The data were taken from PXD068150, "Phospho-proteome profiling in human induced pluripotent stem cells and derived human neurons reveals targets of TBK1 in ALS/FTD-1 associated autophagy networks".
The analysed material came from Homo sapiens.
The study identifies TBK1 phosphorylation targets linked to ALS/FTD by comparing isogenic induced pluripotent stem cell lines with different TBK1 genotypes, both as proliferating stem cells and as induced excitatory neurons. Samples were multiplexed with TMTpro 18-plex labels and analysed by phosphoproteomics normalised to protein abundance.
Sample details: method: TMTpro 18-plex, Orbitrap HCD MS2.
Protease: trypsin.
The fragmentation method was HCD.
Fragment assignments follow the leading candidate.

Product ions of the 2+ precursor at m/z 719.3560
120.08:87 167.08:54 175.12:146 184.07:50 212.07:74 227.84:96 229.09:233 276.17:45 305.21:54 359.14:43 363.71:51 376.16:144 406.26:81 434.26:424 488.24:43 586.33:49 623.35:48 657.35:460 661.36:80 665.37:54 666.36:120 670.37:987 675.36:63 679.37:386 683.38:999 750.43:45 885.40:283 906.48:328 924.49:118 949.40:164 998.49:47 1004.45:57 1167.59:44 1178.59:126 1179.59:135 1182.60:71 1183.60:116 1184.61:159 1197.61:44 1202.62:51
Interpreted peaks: {"y1 +R": 175.12, "y5": 586.33, "y6 +P": 683.38, "y9 +PGS[Phospho]": 1004.45, "b1 +[TMTpro]-E": 434.26, "y6-H2O": 665.37, "y6-NH3": 666.36, "y9-H3PO4": 906.48, "b4-H3PO4": 657.35, "a1": 406.26, "prec-H3PO4++": 670.37, "cleaved tag": 305.21}
First choice: [TMTpro]-EPGS[Phospho]PPSVQR
Est. probability: 0.90
Alternatives: none close
Mods: a TMTpro tag on the N-terminus and phosphorylation on S4
Theoretical neutral mass: 1436.6985 Da
Error: -0.8 ppm
Matched intensity: 56%
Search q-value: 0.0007
Species: Homo sapiens
Neutral mass: 1436.697 Da
Residues the ladder does not order: P2-S4, P6-Q9